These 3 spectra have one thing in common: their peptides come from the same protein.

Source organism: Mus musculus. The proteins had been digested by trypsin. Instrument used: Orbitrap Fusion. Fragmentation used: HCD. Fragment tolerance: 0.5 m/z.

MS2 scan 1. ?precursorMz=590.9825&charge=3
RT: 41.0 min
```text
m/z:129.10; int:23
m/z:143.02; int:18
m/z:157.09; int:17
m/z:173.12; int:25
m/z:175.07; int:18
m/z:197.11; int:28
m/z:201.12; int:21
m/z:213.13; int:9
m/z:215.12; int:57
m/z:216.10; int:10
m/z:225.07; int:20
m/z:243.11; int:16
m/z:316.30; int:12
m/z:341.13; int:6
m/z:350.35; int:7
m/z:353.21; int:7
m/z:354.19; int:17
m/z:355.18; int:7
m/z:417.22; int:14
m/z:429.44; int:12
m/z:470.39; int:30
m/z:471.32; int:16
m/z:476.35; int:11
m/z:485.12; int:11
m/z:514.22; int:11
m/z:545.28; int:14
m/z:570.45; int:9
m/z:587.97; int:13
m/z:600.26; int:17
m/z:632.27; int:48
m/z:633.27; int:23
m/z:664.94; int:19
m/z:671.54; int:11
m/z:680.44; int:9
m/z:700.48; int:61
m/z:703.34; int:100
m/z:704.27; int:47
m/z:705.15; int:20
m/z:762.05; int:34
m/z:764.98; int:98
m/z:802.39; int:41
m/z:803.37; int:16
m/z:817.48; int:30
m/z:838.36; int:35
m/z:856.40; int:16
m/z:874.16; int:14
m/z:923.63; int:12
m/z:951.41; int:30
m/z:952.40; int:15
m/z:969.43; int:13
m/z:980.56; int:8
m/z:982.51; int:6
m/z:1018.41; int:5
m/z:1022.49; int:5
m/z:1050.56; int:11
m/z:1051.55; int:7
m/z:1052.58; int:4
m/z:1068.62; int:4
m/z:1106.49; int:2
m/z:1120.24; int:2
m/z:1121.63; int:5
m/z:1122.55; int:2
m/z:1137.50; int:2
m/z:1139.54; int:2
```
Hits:
1. ELEAERQIVASQLER (0.99)
Fragment ions:
ion	m/z
y6	703.34
y13++	764.98
y12++	700.48
a2	215.12
y5	632.27
y6 isotope	704.27
y7	802.39
b7-H2O	838.36
b8-H2O	951.41
y5 isotope	633.27
b2-H2O	225.07
y11++	664.94
y1	175.07
b3-H2O	354.19
y1-H2O	157.09
y10++	600.26
b2	243.11
b7	856.40
y7 isotope	803.37
b8-H2O isotope	952.40
y3	417.22
y4	545.28
b8	969.43
b8++	485.12
b8-H2O++	476.35
b9-H2O	1050.56
b10++	570.45
b10-H2O	1121.63
b9	1068.62
b10	1139.54

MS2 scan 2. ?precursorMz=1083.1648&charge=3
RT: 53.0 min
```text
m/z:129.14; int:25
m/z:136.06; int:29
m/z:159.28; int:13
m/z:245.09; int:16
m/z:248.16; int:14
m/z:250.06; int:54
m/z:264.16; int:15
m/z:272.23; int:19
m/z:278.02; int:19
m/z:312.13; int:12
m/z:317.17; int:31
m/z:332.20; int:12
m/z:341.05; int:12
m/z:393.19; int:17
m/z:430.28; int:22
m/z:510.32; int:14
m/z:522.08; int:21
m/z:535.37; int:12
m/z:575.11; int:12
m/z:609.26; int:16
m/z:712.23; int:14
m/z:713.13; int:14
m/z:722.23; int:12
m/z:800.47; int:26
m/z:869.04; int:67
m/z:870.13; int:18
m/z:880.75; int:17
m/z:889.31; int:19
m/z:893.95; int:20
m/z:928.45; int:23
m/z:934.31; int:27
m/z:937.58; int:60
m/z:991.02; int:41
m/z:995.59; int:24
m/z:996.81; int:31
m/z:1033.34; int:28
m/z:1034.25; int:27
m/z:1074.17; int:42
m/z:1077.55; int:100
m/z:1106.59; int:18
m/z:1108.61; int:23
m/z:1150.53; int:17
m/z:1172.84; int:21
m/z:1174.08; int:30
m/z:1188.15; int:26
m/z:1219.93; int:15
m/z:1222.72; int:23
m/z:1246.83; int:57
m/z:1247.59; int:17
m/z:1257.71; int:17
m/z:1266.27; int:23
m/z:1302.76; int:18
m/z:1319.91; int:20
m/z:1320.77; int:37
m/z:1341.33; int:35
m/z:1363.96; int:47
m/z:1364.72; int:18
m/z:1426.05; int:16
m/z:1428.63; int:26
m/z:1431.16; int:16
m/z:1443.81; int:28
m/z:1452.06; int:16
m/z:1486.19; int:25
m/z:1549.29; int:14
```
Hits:
1. NYDESFFEDQVHHRPPASEYTMHLGLK (0.99)
Fragment ions:
ion	m/z
prec-H2O+++	1077.55
y15++	869.04
y16++	937.58
y21++	1246.83
a2	250.06
y23++	1363.96
y25+++ or b16-H2O++	991.02
b22++	1341.33
b25+++	996.81
y3	317.17
imm Y	136.06
y13	1443.81
y14++	800.47
y24++	1428.63
y1-H2O	129.14
y19++	1108.61
y4	430.28
b4	522.08
b14-H2O++	893.95
b2	278.02
b3	393.19
y22+++	880.75
b5	609.26
y3++	159.28
y13++	722.23

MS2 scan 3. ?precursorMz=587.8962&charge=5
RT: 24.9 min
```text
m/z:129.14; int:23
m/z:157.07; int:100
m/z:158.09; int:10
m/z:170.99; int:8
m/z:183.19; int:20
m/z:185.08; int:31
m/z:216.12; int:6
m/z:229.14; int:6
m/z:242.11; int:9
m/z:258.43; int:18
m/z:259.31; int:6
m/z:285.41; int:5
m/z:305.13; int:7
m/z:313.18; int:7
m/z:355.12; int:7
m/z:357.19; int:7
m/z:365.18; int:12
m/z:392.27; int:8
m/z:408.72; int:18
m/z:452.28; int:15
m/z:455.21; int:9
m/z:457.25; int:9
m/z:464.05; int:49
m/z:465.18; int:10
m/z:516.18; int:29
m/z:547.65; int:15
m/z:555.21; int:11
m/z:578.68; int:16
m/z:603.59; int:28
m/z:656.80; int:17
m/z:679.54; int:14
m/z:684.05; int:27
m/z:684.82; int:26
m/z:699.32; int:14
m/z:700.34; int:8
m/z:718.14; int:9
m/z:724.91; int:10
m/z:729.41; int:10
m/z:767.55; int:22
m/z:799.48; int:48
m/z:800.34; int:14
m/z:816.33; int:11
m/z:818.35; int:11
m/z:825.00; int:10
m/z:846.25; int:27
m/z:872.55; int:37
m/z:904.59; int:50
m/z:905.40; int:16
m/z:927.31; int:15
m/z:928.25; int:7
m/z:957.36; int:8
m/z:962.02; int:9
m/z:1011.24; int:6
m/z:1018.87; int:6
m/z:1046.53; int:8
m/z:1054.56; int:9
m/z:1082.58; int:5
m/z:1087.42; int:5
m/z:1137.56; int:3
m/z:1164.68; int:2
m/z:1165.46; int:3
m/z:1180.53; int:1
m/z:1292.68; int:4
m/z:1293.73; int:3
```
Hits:
1. ALQSPEHHIDPIYEDRVYQKPPM(+15.99)R (0.99)
Fragment ions:
ion	m/z
a2 or y1-H2O	157.07
y14++	904.59
y12++	799.48
b22+++	872.55
b2	185.08
y4	516.18
y14+++	603.59
y20+++	846.25
y16+++	679.54
b14++	816.33
y11++	718.14
y15++	962.02
y2-NH3	305.13
b3	313.18
y16++	1018.87
b18++	1082.58
y17++	1087.42
b19-H2O++	1137.56

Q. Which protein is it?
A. Catenin delta-2 (Ctnnd2, O35927).

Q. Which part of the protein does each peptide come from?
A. ELEAERQIVASQLER (68-82), ALQSPEHHIDPIYEDRVYQKPPMR (409-432), NYDESFFEDQVHHRPPASEYTMHLGLK (1188-1214).

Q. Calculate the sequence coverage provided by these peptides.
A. The peptides include 66 of the 1247 residues of the protein (5%).